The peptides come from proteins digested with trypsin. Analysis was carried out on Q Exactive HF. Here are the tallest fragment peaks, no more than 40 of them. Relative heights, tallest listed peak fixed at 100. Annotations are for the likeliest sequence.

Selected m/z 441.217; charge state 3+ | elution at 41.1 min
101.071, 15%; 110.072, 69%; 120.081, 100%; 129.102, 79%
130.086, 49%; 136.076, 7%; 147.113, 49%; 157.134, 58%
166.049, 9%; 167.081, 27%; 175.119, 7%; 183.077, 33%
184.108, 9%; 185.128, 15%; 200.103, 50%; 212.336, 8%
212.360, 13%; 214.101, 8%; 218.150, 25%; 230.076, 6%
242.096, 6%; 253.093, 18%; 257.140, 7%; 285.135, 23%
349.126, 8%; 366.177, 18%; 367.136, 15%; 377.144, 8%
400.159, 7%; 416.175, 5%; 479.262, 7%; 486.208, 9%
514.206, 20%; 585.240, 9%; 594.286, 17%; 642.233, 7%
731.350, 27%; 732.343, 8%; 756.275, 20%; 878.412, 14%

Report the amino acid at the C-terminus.
Lysine, symbol K.

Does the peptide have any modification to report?
Modifications to report: none.

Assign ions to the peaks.
147.113 y1
218.150 y2
479.262 y4
594.286 y5
731.350 y6
366.177 y6^2
878.412 y7
185.128 b2
129.102 y1-18
130.086 y1-17
157.134 a2
200.103 internal-AQ
230.076 internal-DN
253.093 internal-HD
257.140 internal-FH-28
285.135 internal-FH
367.136 internal-HDN
377.144 internal-DNF
400.159 internal-FHD
416.175 internal-MFH
514.206 internal-FHDN
101.071 Q immonium
110.072 H immonium
120.081 F immonium

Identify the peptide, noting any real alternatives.
LAQMFHDNFAK (0.99)

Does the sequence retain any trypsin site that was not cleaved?
Zero.

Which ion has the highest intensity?
The annotation at m/z 120.081 is F immonium, which stands for the immonium ion of phenylalanine.